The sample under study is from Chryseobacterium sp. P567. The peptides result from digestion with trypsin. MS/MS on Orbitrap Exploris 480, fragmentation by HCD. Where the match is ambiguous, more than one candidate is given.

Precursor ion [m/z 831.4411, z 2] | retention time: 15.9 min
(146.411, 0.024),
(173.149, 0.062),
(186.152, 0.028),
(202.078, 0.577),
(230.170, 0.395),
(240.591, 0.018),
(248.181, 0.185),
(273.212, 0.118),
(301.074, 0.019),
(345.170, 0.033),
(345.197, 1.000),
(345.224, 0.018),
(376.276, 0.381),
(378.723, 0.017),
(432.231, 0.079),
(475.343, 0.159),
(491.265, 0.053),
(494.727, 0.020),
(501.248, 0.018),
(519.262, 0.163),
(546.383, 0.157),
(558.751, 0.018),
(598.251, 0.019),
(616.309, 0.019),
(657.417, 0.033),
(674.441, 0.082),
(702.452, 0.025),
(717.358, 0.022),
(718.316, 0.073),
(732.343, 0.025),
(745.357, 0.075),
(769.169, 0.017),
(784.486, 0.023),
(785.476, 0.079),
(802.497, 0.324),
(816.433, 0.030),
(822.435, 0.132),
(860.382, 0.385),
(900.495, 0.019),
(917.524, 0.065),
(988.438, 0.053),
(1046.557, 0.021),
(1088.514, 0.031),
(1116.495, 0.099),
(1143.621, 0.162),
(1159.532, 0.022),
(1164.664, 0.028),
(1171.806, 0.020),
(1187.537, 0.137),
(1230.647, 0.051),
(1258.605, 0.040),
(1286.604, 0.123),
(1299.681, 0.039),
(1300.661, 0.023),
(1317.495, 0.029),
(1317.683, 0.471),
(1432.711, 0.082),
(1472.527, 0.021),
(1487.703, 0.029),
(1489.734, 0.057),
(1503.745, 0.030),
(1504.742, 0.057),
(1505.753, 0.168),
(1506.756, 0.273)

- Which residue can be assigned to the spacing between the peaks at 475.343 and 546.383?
  The gap comes to 71.040. The residue that fits is alanine (A), residue mass 71.037.

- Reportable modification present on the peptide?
  Reportable modification: yes; a TMT 6/10/11-plex tag on the N-terminus, deamidation on N1 and a TMT 6/10/11-plex tag on K11.

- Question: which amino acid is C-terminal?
  The residue is lysine (K).

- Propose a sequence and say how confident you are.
  [TMT6plex]-N[Deamidated]SSPEDQQAVK[TMT6plex]
Confidence: confident, 99%

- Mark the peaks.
  * 230.17 = intact tag
* 345.20 = b1
* 376.28 = y1
* 432.23 = b2
* 475.34 = y2
* 491.27 = a3
* 501.25 = b3-H2O
* 519.26 = b3
* 546.38 = y3
* 616.31 = b4
* 657.42 = y4-NH3
* 674.44 = y4
* 717.36 = a5
* 745.36 = b5
* 785.48 = y5-NH3
* 802.50 = y5
* 822.44 = parent-H2O++
* 860.38 = b6
* 900.50 = y6-NH3
* 917.52 = y6
* 988.44 = b7
* 1046.56 = y7
* 1116.50 = b8
* 1143.62 = y8
* 1187.54 = b9
* 1230.65 = y9
* 1258.61 = a10
* 1286.60 = b10
* 1299.68 = y10-H2O
* 1300.66 = y10-NH3
* 1317.68 = y10